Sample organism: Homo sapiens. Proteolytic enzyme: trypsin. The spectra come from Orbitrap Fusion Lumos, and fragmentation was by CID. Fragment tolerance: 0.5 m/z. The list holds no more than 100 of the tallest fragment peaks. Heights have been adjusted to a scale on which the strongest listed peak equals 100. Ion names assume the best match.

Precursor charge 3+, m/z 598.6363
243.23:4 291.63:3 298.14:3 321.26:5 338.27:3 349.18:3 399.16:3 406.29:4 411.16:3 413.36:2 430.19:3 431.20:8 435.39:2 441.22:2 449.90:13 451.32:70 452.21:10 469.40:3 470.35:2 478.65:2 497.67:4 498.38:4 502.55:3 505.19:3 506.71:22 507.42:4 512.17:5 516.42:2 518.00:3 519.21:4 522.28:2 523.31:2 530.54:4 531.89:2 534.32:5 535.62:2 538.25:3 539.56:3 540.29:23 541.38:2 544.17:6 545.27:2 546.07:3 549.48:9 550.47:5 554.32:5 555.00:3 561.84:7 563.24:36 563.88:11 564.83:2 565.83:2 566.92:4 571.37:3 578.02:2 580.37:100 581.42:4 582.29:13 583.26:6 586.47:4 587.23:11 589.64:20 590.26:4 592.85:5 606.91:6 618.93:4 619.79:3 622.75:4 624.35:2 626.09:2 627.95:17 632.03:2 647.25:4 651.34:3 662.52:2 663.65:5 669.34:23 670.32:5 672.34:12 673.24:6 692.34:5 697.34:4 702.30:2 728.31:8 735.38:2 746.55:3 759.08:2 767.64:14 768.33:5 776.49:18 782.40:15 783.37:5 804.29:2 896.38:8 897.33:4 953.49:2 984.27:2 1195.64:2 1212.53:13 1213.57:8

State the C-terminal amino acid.
Residue: lysine (K).

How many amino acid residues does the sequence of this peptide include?
13 residues in total.

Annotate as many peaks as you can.
451.32: y1 +K[+304.2071], 582.29: y2 +M, 697.34: y3 +D, 449.90: y5^2+ +SN, 506.71: y6^2+ +N, 563.24: y7^2+ +L, 627.95: y8^2+ +E, 692.34: y9^2+ +E, 776.49: y11^2+ +PA, 243.23: b2 +IE, 411.16: b4 +PA, 540.29: b5 +E, 669.34: b6 +E, 782.40: b7 +L, 896.38: b8 +N, 549.48: b10^2+ +SN, 1212.53: b11 +D, 672.34: b12^2+ +M, 522.28: b5-H2O, 651.34: b6-H2O, 452.21: y1 isotope, 541.38: b5 isotope, 583.26: y2 isotope, 670.32: b6 isotope, 783.37: b7 isotope, 897.33: b8 isotope, 1213.57: b11 isotope

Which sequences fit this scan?
1) IEPAEELNSNDMK[+304.2071] (0.99)

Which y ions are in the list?
y1, y2, y3, y5, y6, y7, y8, y9 and y11.

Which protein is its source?
Proliferation marker protein Ki-67 (MKI67, P46013), residues 3059 to 3071.

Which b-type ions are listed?
b2, b4, b5, b6, b7, b8, b10, b11 and b12.

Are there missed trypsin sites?
Missed cleavages: none.